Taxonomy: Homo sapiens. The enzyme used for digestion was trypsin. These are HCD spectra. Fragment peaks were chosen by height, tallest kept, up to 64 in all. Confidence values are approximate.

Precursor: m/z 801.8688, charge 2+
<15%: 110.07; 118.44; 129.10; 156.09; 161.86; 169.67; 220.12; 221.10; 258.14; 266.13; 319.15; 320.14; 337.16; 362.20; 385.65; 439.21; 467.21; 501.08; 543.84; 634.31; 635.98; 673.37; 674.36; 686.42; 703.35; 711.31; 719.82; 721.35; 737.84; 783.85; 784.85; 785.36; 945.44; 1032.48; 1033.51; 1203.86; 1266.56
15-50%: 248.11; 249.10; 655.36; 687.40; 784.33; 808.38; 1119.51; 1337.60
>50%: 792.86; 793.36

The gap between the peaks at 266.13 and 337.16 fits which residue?
That is a gap of 71.03, so it matches alanine (A) (residue mass 71.04).

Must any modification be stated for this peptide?
No, nothing to report.

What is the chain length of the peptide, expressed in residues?
Its length is 15 residues.

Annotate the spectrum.
- 362.20: y3
- 634.31: y6
- 721.35: y7
- 808.38: y8
- 945.44: y9
- 1032.48: y10
- 1119.51: y11
- 1266.56: y12
- 1337.60: y13
- 737.84: y14^2
- 266.13: b2
- 337.16: b3
- 129.10: y1-H2O
- 258.14: y2-NH3
- 248.11: b2-H2O
- 249.10: b2-NH3
- 319.15: b3-H2O
- 320.14: b3-NH3
- 467.21: b4-NH3
- 719.82: b14-H2O^2
- 792.86: prec-H2O^2
- 793.36: prec-NH3^2
- 110.07: imm. H

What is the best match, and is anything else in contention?
QHAFSSHSSGSQSQK, 99%